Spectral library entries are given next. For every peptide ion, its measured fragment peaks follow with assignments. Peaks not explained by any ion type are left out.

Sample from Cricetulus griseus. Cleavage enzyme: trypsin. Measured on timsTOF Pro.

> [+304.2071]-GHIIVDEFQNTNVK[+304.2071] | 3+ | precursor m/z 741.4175
(110.072 574) [imm. H]; (120.082 737) [imm. F]; (216.099 45) [int. NT]; (250.152 68) [b2(2+)]; (306.693 195) [b3(2+)]
(362.237 62) [b1]; (451.320 567) [y1]; (457.231 39) [int. IVDE]; (499.293 916) [b2]; (550.387 339) [y2]
(584.384 169) [a3]; (612.376 684) [b3]; (647.401 78) [y3-NH3]; (664.427 457) [y3]; (697.464 170) [a4]
(725.461 771) [b4]; (748.455 78) [y4-NH3]; (765.479 365) [y4]; (824.529 475) [b5]; (861.511 40) [y5-H2O]
(879.521 373) [y5]; (939.556 1000) [b6]; (990.556 144) [y6-NH3]; (1007.582 105) [y6]; (1040.606 207) [a7]
(1068.599 895) [b7]; (1187.668 41) [a8]; (1215.661 305) [b8]; (1343.726 157) [b9]; (1480.744 41) [y10-NH3]
ID confidence: high

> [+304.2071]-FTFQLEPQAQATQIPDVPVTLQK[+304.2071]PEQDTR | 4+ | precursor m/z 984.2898
(120.081 155) [imm. F]; (172.109 41) [int. QA-CO]; (175.121 34) [y1]; (185.093 74) [int. PD-CO]; (200.105 48) [int. QA]
(213.087 93) [int. PD]; (226.117 55) [int. PQ]; (425.216 77) [int. PQAQ]; (452.285 21) [b1]; (496.250 29) [int. PQAQA]
(553.329 62) [b2]; (700.398 91) [b3]; (745.347 94) [y6]; (800.461 25) [a4]; (828.456 190) [b4]
(941.541 134) [b5]; (1005.542 26) [y15-NH3(2+)]; (1070.587 541) [b6]; (1305.723 25) [y8]; (1366.733 51) [b9]
(1519.827 53) [y10]; (1565.824 129) [b11]; (1715.956 350) [y12]; (1815.030 188) [y13]; (1908.029 27) [b14]
(2027.110 1000) [y15]; (2250.221 35) [y17-H2O]; (2268.241 29) [y17]; (2864.555 104) [y23]
ID confidence: high